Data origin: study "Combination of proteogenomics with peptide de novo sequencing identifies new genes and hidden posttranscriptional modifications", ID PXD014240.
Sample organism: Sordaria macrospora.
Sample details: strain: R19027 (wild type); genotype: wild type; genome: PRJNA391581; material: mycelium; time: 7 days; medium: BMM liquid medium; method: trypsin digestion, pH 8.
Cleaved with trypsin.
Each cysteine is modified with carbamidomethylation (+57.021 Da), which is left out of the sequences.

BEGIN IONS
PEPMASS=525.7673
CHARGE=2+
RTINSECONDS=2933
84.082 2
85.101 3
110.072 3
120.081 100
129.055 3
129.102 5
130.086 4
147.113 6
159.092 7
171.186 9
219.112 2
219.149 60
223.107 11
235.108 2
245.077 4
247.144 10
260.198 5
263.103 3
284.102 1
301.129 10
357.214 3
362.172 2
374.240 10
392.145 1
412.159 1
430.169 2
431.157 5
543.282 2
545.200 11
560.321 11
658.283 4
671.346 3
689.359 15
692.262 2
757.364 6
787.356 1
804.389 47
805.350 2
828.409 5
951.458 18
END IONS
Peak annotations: {"y1": 147.113, "y2": 260.198, "y3": 374.240, "y4": 560.321, "y5": 689.359, "y6": 804.389, "y7": 951.458, "b2": 247.144, "b3": 362.172, "y1-H2O": 129.102, "y1-NH3": 130.086, "y3-NH3": 357.214, "y5-H2O": 671.346, "y6-NH3": 787.356, "a2": 219.149, "FD-CO internal": 235.108, "DE internal": 245.077, "FD internal": 263.103, "WN internal": 301.129, "FDE internal": 392.145, "EWN-H2O internal": 412.159, "EWN internal": 430.169, "DEW internal": 431.157, "DEWN internal": 545.200, "imm(K-NH3)": 84.082, "imm(F)": 120.081, "imm(W)": 159.092}
First choice: VFDEWNIK
Match confidence: secure
PTMs: none
Chemical formula: C50H71N11O14
Calculated monoisotopic mass: 1049.5182 Da
Bond coverage: 7 of 7
Protein match: Glucose-methanol-choline oxidoreductase N-terminal domain-containing protein (SMACR_06860, A0A8S8Z9Q7)
Residues: 339-346
Species: Sordaria macrospora
Measured neutral mass: 1049.520 Da